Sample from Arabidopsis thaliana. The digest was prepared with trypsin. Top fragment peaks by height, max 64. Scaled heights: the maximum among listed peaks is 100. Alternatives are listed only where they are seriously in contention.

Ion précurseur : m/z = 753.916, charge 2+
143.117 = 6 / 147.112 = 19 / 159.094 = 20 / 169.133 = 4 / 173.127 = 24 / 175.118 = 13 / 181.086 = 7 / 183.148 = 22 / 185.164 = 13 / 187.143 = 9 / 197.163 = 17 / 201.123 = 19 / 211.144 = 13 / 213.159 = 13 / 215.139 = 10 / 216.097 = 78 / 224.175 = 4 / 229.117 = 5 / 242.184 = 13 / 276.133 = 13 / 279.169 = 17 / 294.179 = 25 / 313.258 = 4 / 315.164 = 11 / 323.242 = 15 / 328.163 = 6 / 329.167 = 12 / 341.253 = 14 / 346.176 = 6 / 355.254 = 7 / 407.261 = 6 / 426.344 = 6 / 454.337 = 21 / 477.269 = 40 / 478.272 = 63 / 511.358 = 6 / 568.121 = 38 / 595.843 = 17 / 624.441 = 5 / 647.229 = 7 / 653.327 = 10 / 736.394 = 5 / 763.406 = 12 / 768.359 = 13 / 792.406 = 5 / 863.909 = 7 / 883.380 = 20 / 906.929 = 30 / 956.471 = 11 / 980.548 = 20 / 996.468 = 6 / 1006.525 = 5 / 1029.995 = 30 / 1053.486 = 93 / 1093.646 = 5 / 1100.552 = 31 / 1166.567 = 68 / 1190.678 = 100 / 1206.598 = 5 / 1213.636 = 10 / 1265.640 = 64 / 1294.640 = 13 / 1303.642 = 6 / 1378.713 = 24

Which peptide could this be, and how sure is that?
KLVLGIDDMDIFK 99%

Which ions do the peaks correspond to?
y1 (147.112); b2-18 (224.175); b2 (242.184); y2 (294.179); a3 (313.258); b3-18 (323.242); b3 (341.253); y3 (407.261); a4 (426.344); b4 (454.337); b5 (511.358); b6 (624.441); y5 (653.327); y6 (768.359); y7 (883.380); y8 (996.468); y9 (1053.486); b10 (1100.552); y10 (1166.567); b11 (1213.636); y11 (1265.640); y12 (1378.713)

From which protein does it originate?
Probable alpha,alpha-trehalose-phosphate synthase [UDP-forming] 8 (TPS8, Q0WUI9), residues 333 to 345 (other genes whose proteins hold it: 3).

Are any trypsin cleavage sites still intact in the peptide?
Missed cleavages: 1; C-terminal to K1.

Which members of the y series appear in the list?
y1, y2, y3, y5, y6, y7, y8, y9, y10, y11 and y12.